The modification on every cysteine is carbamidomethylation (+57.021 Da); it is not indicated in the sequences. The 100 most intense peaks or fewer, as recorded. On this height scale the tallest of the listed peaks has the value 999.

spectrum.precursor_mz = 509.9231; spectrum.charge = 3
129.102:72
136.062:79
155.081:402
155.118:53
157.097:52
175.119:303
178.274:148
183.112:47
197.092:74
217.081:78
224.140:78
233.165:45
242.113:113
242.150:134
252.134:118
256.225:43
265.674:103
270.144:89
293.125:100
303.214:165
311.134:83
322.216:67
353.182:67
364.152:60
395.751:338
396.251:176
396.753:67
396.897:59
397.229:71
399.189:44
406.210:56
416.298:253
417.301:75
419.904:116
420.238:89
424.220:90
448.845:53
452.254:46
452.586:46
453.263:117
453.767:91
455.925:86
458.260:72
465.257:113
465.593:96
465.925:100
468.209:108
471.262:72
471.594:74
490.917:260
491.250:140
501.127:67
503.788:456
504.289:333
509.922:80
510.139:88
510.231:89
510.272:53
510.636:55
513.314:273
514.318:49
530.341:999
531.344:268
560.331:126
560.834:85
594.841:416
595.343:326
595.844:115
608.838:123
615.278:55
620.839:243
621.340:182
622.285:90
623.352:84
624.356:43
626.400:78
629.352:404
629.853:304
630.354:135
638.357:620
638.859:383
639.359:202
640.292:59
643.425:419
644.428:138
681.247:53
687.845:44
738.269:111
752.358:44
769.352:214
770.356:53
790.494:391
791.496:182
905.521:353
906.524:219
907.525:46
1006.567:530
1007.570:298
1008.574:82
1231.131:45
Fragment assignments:
* 155.081 = b2+
* 175.119 = y1+
* 217.081 = int TD
* 242.113 = b3+
* 265.674 = y4++
* 303.214 = y2+
* 311.134 = b4-H3PO4+
* 322.216 = y5++
* 364.152 = int TDF
* 395.751 = y6++
* 396.251 = y6++ 13C
* 396.753 = y6++ 13C2
* 416.298 = y3+
* 417.301 = y3+ 13C
* 424.220 = b5-H3PO4+
* 453.263 = y7++
* 453.767 = y7++ 13C
* 490.917 = y12+++
* 491.250 = y12+++ 13C
* 503.788 = y8++
* 504.289 = y8++ 13C
* 509.922 = precursor+++
* 513.314 = y4-NH3+
* 514.318 = y4-NH3+ 13C
* 530.341 = y4+
* 531.344 = y4+ 13C
* 560.331 = y9++
* 560.834 = y9++ 13C
* 594.841 = y10-H3PO4++
* 595.343 = y10-H3PO4++ 13C
* 595.844 = y10-H3PO4++ 13C2
* 626.400 = y5-NH3+
* 638.357 = y11-H3PO4++
* 638.859 = y11-H3PO4++ 13C
* 639.359 = y11-H3PO4++ 13C2
* 640.292 = b7-H3PO4+
* 643.425 = y5+
* 644.428 = y5+ 13C
* 681.247 = int PSS(+79.97)ITD
* 738.269 = b7+
* 790.494 = y6+
* 791.496 = y6+ 13C
* 905.521 = y7+
* 906.524 = y7+ 13C
* 907.525 = y7+ 13C2
* 1006.567 = y8+
* 1007.570 = y8+ 13C
* 1008.574 = y8+ 13C2
Assignment: GPSS(+79.97)ITDFLNLKR [good]
Formula: C64H107N18O23P; Monoisotopic mass: 1526.7494 Da; Neutral mass: 1526.747 Da

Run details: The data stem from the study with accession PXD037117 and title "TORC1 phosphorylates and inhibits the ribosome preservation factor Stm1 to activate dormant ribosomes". The study's record names Saccharomyces cerevisiae and Homo sapiens. The instrument in this experiment was Orbitrap Fusion Lumos.